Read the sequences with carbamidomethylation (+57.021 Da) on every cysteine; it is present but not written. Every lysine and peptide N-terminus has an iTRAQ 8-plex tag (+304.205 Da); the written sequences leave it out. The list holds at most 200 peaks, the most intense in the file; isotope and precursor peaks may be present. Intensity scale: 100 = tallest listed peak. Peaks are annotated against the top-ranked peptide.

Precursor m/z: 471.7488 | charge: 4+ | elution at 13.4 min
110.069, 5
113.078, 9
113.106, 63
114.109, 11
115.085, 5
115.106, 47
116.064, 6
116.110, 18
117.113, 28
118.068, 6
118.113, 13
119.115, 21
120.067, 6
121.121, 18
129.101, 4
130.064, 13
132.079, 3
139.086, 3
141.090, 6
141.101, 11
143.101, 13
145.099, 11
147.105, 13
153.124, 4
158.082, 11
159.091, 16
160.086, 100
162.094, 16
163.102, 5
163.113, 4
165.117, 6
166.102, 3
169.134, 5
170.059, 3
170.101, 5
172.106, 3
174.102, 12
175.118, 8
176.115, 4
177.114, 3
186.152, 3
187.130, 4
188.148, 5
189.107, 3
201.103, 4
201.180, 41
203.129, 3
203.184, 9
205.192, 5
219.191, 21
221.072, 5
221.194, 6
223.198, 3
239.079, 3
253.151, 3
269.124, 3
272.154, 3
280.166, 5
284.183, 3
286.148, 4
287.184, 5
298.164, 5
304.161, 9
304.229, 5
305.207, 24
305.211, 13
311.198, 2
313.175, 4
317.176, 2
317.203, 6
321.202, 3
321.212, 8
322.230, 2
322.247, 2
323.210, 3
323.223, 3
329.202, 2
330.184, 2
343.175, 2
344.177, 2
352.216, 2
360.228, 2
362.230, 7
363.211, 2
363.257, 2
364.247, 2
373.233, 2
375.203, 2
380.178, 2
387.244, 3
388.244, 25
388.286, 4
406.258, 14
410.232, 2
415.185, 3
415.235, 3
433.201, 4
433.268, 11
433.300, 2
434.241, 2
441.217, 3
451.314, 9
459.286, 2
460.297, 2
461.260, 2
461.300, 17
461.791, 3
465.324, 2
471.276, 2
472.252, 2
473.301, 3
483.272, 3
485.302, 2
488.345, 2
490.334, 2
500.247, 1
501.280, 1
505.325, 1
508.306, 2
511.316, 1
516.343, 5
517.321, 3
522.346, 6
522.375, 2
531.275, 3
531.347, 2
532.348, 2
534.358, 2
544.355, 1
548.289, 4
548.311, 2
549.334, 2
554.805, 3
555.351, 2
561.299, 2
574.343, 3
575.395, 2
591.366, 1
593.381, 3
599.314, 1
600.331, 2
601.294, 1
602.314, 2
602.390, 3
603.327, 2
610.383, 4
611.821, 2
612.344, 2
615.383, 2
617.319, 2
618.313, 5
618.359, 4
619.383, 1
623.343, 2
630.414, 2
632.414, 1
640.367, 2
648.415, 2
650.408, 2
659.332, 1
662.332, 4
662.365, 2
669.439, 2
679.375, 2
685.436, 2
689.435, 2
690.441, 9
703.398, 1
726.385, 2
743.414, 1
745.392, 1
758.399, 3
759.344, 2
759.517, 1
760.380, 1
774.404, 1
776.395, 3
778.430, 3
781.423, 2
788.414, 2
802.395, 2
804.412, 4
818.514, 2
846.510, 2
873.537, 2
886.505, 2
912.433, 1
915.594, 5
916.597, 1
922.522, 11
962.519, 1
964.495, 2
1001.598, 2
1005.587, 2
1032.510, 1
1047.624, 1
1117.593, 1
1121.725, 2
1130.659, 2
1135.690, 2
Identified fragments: 113.106 = reporter ion; 114.109 = reporter ion; 115.106 = reporter ion; 116.110 = reporter ion; 117.113 = reporter ion; 118.113 = reporter ion; 119.115 = reporter ion; 121.121 = reporter ion; 159.091 = immonium W; 175.118 = y1; 286.148 = y2-H2O; 304.161 = y2; 305.211 = tag ion; 415.185 = y3-H2O; 433.201 = y3; 433.268 = b1; 531.275 = b2-NH3; 548.289 = b2; 554.805 = y6^2+; 611.821 = y7^2+; 662.332 = b3; 726.385 = b7^2+; 759.344 = b4-NH3; 922.522 = y5
Rank 1: QDNNWGKEER, probability 0.90
Elemental formula: C66[13C]14H126N24[15N]2O26
Calculated monoisotopic mass: 1882.9747 Da
Intensity explained: 28%
Residues the ladder does not order: G6-K7

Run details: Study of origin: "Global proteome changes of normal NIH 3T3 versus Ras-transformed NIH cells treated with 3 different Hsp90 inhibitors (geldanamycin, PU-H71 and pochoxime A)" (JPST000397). Organism(s): Mus musculus. Sample details: material: cultured fibroblast cells; time: 24 h treatment; medium: DMEM with 10% fetal bovine serum; mixed in run: normal NIH-3T3 and Ras-transformed NIH-3T3 cells treated with vehicle (DMSO), geldanamycin, PU-H71 or pochoxime A. Digestion: trypsin. Acquired on TripleTOF 5600.